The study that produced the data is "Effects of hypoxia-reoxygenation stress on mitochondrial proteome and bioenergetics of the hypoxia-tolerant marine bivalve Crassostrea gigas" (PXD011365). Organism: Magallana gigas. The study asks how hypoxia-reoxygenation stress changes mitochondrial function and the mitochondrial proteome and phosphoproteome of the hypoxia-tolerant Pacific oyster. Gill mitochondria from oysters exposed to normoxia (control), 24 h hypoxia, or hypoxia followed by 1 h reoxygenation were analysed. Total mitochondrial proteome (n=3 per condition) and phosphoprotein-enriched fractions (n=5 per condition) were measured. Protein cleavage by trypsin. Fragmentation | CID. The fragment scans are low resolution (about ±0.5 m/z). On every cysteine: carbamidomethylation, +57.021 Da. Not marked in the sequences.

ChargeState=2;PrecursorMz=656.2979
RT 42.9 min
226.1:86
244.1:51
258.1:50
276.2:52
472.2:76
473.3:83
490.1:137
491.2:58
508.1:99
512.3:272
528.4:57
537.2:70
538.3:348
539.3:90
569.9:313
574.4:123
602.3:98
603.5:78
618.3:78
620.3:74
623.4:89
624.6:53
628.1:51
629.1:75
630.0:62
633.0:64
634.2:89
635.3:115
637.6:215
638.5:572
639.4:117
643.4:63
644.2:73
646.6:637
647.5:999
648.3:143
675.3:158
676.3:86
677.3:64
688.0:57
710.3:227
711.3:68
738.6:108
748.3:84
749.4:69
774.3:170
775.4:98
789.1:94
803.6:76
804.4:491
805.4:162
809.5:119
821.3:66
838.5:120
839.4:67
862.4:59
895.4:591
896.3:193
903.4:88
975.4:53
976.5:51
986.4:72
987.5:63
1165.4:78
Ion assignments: 276.2 = y2, 538.3 = y4, 710.3 = y6, 838.5 = y7, 895.4 = y8, 512.3 = y9++, 569.9 = y10++, 602.3 = b5, 774.3 = b7, 1165.4 = b10, 258.1 = y2-H2O, 635.3 = y5-H2O, 821.3 = y7-NH3, 647.5 = precursor-H2O++, 539.3 = y4 iso1, 711.3 = y6 iso1, 775.4 = b7 iso1, 839.4 = y7 iso1, 896.3 = y8 iso1
Best hit: (ac)-MDKGQGDYVEK, very high, 99%
Modifications: acetylation on the N-terminus; Molecular formula: C55H86N14O21S; Calculated mass: 1310.5813 Da; Mass error: -0.0 ppm; Bonds covered: 8 of 10; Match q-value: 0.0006; Order not shown by the fragments: G6-D7, Y8-V9